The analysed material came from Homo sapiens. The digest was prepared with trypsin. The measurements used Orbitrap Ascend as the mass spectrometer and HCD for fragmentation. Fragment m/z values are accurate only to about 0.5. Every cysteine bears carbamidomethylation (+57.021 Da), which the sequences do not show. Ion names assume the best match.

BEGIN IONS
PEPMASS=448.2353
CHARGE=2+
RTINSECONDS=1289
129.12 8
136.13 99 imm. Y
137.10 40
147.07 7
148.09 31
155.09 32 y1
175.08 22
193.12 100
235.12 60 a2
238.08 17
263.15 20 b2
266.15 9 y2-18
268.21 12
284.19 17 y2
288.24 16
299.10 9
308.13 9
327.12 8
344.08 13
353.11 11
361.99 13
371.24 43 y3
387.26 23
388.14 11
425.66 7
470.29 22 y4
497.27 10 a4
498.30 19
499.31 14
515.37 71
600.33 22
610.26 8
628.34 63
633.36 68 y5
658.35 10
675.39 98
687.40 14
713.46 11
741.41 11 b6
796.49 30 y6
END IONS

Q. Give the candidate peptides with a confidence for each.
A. VYYVSEK(+8.01)
Confidence: very strong, 99%